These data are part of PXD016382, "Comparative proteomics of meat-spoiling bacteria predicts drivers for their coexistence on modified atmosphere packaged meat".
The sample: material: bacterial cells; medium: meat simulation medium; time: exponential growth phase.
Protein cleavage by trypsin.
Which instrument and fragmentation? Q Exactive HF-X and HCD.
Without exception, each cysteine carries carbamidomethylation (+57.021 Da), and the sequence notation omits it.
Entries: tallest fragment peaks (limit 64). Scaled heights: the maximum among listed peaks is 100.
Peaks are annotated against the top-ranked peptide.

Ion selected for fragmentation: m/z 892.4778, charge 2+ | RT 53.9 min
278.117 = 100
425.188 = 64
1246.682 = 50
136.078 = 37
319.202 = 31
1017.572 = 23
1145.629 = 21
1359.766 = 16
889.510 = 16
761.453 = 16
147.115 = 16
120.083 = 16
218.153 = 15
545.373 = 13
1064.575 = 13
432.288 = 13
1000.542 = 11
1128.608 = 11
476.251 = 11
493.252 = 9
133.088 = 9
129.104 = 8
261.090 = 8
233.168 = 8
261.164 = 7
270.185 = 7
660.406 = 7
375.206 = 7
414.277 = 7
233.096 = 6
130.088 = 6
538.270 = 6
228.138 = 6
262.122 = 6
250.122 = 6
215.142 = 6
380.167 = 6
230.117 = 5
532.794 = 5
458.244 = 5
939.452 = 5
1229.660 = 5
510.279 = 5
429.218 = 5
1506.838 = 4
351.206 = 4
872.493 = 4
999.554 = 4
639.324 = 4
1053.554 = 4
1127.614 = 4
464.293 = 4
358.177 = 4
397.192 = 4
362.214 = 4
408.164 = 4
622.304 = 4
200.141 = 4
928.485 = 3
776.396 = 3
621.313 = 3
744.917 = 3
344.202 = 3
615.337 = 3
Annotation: b_2+ (278.117) | b_3+ (425.188) | y_11+ (1246.682) | imm(Y) (136.078) | y_3+ (319.202) | y_9+ (1017.572) | y_10+ (1145.629) | y_12+ (1359.766) | y_8+ (889.510) | y_7+ (761.453) | y_1+ (147.115) | imm(F) (120.083) | y_2+ (218.153) | y_5+ (545.373) | y_4+ (432.288) | y_9-NH3+ (1000.542) | y_10-NH3+ (1128.608) | y_1-H2O+ (129.104) | b_2-NH3+ (261.090) | internal-FL-CO (233.168) | internal-FL (261.164) | y_6+ (660.406) | internal-NFL (375.206) | y_4-H2O+ (414.277) | y_1-NH3+ (130.088) | b_4+ (538.270) | internal-NF (262.122) | a_2+ (250.122) | internal-LT (215.142) | internal-TQ (230.117) | y_11-NH3+ (1229.660) | a_4+ (510.279) | y_13+ (1506.838) | y_8-NH3+ (872.493) | y_9-H2O+ (999.554) | b_5+ (639.324) | y_10-H2O+ (1127.614) | internal-TQQ (358.177) | a_3+ (397.192) | internal-FLT (362.214) | b_3-NH3+ (408.164) | y_2-H2O+ (200.141) | b_5-H2O+ (621.313) | y_13-H2O++ (744.917) | internal-FLT-H2O (344.202) | y_11-NH3++ (615.337)
Proposed peptide: YNFLTQQQTDLLTAK
Match confidence: 0.99
Modified residues: none
Precursor neutral mass: 1782.941 Da